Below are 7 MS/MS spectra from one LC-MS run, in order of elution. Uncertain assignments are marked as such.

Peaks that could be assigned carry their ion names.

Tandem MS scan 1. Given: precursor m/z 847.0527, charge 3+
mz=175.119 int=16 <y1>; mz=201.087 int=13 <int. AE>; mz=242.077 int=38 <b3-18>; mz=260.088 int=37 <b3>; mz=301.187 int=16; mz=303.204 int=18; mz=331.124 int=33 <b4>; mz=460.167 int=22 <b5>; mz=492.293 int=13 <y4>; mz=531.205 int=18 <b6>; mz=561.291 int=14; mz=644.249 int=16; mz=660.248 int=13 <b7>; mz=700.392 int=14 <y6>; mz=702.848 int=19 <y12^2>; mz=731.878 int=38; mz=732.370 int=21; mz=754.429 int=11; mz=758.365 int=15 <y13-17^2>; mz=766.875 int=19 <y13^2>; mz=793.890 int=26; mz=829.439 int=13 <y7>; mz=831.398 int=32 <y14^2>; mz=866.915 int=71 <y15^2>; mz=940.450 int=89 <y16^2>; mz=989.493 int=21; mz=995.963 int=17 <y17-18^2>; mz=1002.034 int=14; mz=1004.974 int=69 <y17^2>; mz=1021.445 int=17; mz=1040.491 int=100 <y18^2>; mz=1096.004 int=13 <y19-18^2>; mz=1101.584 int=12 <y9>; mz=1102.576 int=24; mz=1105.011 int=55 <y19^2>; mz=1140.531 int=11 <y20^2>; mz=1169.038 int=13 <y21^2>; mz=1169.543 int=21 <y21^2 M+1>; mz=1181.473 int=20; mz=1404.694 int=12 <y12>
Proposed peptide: DSGAEAEFAEQSSESK(cam)EHAGLFR [likely]

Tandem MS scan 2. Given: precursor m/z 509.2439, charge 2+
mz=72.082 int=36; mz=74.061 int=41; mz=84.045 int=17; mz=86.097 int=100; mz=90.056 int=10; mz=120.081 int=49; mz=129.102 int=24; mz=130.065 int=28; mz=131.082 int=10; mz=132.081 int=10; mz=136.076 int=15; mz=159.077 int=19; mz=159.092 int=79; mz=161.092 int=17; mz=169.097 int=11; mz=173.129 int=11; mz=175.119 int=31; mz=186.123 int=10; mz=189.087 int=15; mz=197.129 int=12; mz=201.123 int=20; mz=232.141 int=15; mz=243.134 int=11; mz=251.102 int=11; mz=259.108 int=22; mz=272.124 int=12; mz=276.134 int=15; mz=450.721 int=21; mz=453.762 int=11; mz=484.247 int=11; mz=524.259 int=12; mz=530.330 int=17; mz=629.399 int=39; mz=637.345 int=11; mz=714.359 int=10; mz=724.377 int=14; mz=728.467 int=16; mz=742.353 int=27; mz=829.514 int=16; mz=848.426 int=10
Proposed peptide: unknown

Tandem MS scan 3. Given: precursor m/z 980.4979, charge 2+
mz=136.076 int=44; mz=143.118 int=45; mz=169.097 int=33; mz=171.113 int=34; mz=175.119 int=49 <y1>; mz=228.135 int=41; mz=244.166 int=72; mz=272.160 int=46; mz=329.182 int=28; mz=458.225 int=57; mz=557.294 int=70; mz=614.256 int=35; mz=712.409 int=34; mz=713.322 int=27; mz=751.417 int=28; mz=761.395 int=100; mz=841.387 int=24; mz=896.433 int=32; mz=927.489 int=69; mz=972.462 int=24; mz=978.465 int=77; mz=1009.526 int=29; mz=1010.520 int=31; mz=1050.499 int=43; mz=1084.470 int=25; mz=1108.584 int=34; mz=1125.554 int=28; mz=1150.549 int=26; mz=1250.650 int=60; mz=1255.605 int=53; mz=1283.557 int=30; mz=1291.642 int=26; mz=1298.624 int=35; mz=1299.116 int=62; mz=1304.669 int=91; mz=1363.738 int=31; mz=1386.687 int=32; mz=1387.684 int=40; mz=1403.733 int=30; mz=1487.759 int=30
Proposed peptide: ADAAPLTLTAASGSLSLEDR isolated at M+1 [toss-up]

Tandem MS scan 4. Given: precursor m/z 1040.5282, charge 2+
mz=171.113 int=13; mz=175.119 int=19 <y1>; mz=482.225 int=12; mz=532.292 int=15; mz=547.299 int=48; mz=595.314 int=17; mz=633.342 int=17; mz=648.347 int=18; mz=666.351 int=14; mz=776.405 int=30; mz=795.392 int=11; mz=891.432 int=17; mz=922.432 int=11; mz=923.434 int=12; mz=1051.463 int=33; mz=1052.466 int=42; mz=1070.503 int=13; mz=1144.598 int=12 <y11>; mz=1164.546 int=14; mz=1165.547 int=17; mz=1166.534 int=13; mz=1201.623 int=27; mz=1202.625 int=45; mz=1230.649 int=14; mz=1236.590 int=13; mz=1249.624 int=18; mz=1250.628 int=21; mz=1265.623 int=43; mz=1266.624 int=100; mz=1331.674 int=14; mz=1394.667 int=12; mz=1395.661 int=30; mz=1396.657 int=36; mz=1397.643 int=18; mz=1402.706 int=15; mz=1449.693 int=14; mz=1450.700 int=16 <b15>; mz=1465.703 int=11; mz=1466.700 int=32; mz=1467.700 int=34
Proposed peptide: FAM(ox)N(deam)GALTIGTLDGANVEIR [long shot]

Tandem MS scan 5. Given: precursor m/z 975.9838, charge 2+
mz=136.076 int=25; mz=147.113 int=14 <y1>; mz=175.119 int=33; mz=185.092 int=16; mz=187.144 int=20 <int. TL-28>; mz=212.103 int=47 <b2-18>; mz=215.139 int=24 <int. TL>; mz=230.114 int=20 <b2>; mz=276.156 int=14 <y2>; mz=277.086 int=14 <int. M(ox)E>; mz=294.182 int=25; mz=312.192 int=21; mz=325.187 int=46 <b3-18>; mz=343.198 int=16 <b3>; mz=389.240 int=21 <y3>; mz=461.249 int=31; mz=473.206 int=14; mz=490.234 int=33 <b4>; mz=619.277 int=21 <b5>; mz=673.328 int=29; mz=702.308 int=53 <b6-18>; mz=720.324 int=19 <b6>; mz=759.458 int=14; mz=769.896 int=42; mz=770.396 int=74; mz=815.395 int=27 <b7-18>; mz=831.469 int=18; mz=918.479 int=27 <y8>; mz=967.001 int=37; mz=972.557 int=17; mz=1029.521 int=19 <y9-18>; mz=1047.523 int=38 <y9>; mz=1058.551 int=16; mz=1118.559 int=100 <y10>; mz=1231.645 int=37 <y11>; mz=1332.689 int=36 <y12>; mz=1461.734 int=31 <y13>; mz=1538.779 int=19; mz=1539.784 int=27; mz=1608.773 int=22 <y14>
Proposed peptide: (cam)-ATLM(ox)ETIAETDEALIEK [toss-up]

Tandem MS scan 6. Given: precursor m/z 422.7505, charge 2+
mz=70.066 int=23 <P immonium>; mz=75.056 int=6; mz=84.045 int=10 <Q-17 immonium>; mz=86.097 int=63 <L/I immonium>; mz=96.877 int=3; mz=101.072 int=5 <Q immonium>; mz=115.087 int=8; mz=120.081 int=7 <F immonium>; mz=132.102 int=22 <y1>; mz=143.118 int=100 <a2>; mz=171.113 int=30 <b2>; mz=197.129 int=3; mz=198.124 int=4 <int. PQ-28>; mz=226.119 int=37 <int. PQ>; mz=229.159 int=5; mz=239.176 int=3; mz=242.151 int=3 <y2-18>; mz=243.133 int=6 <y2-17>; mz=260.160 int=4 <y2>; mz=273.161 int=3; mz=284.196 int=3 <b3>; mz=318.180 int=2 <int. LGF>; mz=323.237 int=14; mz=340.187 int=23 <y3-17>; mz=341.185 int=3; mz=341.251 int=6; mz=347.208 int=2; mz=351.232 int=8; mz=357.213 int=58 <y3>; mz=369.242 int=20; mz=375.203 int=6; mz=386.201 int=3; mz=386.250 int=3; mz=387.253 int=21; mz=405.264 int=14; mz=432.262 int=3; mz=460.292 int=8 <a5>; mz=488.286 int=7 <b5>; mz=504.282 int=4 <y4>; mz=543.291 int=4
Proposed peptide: GILGFPQI [near certain]

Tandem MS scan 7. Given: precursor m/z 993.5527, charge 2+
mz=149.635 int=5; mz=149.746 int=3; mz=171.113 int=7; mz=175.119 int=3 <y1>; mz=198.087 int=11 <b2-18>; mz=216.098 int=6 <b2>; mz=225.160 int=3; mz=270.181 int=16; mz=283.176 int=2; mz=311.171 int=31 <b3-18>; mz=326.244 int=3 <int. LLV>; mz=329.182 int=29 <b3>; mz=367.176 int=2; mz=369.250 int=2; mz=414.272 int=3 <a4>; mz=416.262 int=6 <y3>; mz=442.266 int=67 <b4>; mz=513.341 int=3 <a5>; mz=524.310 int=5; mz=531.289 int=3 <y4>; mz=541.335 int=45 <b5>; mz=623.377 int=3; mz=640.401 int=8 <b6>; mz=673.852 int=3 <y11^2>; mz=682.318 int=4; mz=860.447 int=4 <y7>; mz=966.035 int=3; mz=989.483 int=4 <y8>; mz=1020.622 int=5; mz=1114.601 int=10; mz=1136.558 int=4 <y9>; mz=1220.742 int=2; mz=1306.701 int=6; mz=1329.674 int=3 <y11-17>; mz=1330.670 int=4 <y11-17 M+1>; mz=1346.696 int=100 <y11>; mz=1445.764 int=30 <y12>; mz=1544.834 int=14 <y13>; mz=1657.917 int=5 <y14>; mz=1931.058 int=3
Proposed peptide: (cam)-ASLLVVPLFETVEDLQR [likely]

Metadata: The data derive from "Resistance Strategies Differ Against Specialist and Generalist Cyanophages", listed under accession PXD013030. Digestion: trypsin. Mass spectrometer Q Exactive, fragmentation HCD.